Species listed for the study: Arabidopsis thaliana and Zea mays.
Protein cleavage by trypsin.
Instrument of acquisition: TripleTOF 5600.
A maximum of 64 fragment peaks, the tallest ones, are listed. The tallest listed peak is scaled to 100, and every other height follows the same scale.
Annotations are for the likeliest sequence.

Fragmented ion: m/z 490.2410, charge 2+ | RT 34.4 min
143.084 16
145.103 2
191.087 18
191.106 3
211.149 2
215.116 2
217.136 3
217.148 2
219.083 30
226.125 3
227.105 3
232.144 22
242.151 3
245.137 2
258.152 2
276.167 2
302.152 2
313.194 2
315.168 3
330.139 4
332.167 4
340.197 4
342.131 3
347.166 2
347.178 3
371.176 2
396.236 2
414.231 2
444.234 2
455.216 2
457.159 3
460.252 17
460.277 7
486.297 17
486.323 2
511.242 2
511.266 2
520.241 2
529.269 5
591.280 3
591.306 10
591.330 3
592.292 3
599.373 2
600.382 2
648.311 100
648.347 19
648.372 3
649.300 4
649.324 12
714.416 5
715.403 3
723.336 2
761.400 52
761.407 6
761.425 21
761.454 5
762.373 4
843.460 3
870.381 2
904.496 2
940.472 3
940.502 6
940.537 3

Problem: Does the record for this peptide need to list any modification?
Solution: No, there is none to report.

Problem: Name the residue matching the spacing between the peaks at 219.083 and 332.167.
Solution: A difference of 113.084 is observed; it matches leucine or isoleucine (L/I), residue mass 113.084.

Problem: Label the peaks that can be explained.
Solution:
648.311,y6
761.400,y7
219.083,b2
232.144,y2
191.087,a2
460.252,y4
332.167,b3
330.139,y3-17
591.280,y5
217.136,internal MI-28
347.166,y3
302.152,internal MIG
215.116,y2-17
245.137,internal MI
371.176,b4-18
520.241,b5

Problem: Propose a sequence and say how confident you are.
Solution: SMIGMIDGR
Estimated confidence: confident, 99%

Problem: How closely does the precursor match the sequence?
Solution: That is an error of +4.9 ppm, since the calculated m/z is 490.2386.